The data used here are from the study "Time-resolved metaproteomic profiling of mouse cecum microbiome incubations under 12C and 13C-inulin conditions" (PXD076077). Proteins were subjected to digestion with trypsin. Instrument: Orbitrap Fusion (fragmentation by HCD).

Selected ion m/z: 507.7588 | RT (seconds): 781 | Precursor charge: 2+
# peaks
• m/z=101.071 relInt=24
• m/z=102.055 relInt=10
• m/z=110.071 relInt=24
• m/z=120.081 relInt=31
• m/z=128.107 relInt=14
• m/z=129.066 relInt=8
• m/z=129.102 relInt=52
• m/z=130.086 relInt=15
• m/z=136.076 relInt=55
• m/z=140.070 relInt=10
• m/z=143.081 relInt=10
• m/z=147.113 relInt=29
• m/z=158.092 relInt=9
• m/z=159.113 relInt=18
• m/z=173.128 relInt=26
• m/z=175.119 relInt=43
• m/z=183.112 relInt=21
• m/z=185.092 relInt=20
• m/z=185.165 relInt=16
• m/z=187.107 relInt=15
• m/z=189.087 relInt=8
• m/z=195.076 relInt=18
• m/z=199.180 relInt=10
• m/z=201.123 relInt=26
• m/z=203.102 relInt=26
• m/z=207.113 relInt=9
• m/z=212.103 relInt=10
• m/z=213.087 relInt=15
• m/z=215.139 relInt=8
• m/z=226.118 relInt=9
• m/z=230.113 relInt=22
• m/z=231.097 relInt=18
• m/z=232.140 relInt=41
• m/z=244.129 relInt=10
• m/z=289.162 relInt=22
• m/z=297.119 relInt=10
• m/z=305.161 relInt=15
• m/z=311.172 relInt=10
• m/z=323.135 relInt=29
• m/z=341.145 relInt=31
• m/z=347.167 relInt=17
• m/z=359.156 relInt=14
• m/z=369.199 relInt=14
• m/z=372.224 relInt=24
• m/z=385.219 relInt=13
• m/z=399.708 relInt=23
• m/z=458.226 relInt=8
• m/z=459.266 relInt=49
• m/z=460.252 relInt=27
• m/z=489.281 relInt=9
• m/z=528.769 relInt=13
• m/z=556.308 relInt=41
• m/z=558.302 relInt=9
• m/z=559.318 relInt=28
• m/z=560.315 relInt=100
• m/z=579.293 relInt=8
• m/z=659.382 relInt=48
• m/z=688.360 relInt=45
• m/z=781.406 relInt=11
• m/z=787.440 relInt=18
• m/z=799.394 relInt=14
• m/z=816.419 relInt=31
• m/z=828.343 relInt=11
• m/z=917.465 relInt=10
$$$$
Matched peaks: y1 +K = 147.11; y3 +PQ = 372.22; y5 +PS = 556.31; b2 +ET = 231.10; y1-H2O = 129.10; y1-NH3 = 130.09; b2-H2O = 213.09; a1 = 102.06; a2 = 203.10; imm. Q = 101.07
Hits:
#1 ETDLPSPQK	fairly high, 90%
Modified residues: none | Mass error: +0.1 ppm | Bond coverage: 4 of 8 | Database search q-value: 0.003 | Measured neutral mass: 1013.503 Da | Order not fixed by the main ion series: E1-T2, D3-L4, P5-S6, P7-Q8